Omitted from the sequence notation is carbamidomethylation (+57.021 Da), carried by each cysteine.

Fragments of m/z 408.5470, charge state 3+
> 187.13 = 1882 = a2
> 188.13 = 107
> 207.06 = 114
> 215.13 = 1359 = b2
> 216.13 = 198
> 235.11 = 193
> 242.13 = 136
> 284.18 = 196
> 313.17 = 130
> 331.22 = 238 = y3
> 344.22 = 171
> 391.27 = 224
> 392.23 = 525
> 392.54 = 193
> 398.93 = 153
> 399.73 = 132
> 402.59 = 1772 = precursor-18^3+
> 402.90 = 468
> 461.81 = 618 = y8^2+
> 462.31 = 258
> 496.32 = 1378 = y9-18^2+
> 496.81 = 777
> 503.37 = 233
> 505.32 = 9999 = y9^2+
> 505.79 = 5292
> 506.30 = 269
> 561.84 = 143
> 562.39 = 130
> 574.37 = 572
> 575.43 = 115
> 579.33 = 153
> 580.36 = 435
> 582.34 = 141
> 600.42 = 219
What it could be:
* TLSPEEVHKPS: high
Mods: none; Elemental formula: C53H86N14O19; Calculated monoisotopic mass: 1222.6194 Da; Mass error: -0.2 ppm; Backbone bonds with an ion: 3 of 10; Protein match: BolA family transcriptional regulator (BAE27_07805, A0A1E7YMR4); Position in protein: 69-79; Taxon: Acidithiobacillus caldus

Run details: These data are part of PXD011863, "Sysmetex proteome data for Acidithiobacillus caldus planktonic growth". Taxon: Acidithiobacillus caldus. Experimental condition: material: planktonic cells. The peptides come from proteins digested with trypsin. For these measurements the instrument was LTQ Orbitrap Elite. Fragment m/z values are accurate only to about 0.5.